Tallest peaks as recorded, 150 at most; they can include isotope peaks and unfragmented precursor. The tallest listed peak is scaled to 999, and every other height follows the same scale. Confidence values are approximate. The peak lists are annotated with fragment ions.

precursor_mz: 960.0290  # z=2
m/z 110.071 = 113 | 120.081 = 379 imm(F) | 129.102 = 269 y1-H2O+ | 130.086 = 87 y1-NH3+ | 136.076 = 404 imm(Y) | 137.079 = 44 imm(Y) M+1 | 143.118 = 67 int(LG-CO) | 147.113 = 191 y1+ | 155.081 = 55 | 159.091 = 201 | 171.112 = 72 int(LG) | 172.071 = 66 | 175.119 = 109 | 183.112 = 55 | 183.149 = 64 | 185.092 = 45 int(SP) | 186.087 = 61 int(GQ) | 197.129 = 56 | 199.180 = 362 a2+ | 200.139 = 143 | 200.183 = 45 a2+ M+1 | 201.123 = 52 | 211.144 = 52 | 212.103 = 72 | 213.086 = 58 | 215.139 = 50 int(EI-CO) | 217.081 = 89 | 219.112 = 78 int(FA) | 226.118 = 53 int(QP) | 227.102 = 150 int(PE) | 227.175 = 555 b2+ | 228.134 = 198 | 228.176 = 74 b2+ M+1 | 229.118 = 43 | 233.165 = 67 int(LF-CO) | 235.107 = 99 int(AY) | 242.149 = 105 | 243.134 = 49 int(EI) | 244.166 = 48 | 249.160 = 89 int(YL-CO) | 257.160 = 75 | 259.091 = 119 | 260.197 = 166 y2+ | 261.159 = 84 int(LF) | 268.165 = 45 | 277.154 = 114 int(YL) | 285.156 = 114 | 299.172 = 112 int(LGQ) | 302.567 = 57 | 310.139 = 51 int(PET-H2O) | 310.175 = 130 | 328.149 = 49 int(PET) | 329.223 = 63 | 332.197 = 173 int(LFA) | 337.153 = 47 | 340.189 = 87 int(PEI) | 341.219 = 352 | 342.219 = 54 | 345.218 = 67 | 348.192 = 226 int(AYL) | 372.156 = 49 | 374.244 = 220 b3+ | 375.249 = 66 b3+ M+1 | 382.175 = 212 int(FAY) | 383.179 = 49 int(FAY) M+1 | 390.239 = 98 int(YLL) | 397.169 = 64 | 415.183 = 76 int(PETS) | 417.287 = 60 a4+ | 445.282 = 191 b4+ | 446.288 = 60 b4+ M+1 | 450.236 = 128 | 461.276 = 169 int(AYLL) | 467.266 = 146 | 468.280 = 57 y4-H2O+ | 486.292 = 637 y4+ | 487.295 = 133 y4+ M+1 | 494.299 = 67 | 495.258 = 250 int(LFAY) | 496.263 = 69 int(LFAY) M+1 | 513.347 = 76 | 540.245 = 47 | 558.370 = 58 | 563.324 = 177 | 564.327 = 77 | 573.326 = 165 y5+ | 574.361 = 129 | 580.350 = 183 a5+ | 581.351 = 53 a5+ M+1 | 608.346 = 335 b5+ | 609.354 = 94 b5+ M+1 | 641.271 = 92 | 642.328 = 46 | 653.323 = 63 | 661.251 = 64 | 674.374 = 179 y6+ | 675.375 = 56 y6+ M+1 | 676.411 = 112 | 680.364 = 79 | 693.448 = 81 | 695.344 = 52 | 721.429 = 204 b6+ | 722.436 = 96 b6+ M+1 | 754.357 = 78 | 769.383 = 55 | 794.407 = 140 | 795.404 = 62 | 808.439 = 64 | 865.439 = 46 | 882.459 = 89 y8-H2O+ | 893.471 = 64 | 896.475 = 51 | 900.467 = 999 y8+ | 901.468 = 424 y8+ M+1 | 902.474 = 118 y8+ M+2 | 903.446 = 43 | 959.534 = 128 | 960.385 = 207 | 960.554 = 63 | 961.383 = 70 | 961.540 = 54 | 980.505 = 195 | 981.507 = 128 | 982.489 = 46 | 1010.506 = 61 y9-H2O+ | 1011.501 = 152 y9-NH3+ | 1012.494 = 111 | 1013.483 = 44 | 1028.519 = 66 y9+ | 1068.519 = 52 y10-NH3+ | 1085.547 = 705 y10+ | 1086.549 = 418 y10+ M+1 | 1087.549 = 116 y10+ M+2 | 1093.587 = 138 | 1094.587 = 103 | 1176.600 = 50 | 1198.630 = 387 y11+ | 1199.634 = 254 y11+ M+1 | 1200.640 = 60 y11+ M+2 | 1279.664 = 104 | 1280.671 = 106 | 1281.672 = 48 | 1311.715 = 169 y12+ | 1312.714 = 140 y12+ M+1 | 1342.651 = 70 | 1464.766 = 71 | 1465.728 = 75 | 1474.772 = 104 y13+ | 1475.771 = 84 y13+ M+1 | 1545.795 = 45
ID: LLFAYLLGQPETSPEIK [99%]
PTMs: none; Monoisotopic mass: 1918.0452 Da; Mass error: -0.9 ppm; Explained intensity: 65%; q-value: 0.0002; Protein match: Uncharacterized protein (GEV33_011891, A0A8J6HBA9); Taxon: Tenebrio molitor; Order not shown by the fragments: P10-E11, P14-E15

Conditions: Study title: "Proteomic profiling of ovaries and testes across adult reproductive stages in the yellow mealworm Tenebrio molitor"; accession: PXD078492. This one is from Tenebrio molitor. Recorded for this sample: material: ovary; time: 1 days post-eclosion. Proteins were subjected to digestion with trypsin. MS/MS on Q Exactive HF, fragmentation by HCD.